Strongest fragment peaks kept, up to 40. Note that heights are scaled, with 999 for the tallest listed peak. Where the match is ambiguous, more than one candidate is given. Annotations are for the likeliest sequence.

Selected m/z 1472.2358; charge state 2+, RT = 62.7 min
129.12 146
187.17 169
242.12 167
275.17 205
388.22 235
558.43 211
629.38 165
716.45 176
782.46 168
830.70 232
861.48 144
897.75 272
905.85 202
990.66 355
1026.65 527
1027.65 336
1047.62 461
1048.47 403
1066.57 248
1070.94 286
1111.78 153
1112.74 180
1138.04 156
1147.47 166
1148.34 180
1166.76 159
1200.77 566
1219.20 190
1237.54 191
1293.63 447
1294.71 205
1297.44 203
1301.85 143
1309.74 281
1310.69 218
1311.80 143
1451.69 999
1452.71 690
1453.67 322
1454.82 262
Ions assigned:
275.17,y2
388.22,y3
558.43,y5
629.38,y6
716.45,y7
830.70,y8
1026.65,y10
1293.63,y13
1147.47,b11
129.12,y1-H2O
187.17,a2
1027.65,y10 M+1
1294.71,y13 M+1
Ranking: {"TLENSPISSCDTSDAEGPLPVNSAAVLKK": 0.90}
Modified residues: none; Molecular formula: C124H207N33O47S; Calculated monoisotopic mass: 2942.4543 Da; Error: +0.9 ppm; Matched intensity: 29%; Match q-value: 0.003; From protein: Actin filament-associated protein 1 (Afap1, Q80YS6); Residues: 676-704; Order taken from the database: T1-D11, T12-E16, G17-L19, P20-V21, A25-V26

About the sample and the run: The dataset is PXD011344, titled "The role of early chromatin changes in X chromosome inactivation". Sample from Mus musculus. Experimental condition: strain: TX1072 female embryonic stem cell line or derived clone; material: embryonic stem cell nuclear extract; extract: anti-FLAG immunoprecipitation, on-bead digest. Protease: trypsin. Data were collected with HCD fragmentation on Orbitrap Fusion. Fragment masses are of low resolution, good to about 0.5 m/z.